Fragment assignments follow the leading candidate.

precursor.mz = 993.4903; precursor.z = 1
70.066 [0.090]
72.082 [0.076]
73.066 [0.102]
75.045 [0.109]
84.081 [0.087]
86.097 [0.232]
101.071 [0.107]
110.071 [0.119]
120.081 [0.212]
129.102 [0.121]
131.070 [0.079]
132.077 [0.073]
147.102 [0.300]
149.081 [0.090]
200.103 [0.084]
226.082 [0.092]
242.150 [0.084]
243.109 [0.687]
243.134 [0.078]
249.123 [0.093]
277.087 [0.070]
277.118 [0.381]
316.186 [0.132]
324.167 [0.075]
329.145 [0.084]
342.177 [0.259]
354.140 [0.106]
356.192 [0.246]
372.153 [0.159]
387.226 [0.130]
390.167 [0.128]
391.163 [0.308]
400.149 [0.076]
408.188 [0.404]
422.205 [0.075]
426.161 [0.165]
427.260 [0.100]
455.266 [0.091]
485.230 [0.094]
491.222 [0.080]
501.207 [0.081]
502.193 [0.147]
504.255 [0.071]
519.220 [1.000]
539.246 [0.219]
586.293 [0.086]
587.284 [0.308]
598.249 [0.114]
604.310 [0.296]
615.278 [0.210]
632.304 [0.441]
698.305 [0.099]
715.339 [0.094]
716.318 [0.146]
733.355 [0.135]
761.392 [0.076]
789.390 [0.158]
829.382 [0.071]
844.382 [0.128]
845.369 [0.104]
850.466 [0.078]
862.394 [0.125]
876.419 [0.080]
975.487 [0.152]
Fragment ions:
- imm L/I, 86.097
- imm Q, 101.071
- imm F, 120.081
- y2-H2O, 243.134
- a2, 249.123
- b2, 277.118
- ENQ-H2O internal, 354.140
- NQI internal, 356.192
- ENQ internal, 372.153
- b3, 391.163
- a4, 491.222
- b4-H2O, 501.207
- b4-NH3, 502.193
- b4, 519.220
- a5, 604.310
- b5-NH3, 615.278
- b5, 632.304
- b6-H2O, 715.339
- b6-NH3, 716.318
- b6, 733.355
- b7-H2O, 844.382
- b7-NH3, 845.369
- b7, 862.394
- precursor-H2O, 975.487
Best candidate: FENQITEL, 0.99
Mods: none | Calculated mass: 992.4815 Da | Error: +1.6 ppm | Source protein: CDK5 regulatory subunit-associated protein 2 (CDK5RAP2, Q96SN8) | Position in protein: 63-70 | Residues whose order the peaks leave open: F1-E2

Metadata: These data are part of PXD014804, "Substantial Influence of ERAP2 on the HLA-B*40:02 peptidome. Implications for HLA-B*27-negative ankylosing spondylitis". The sample was obtained from Homo sapiens. Recorded for this sample: strain: HMy2.C1R transfected with HLA-B*40:02; material: B lymphoblastoid cells; extract: HLA class I-bound peptides (W6/32 immunoaffinity, acid elution). No protease digestion was performed before the peptides were measured. Spectra were recorded on Q Exactive using HCD fragmentation.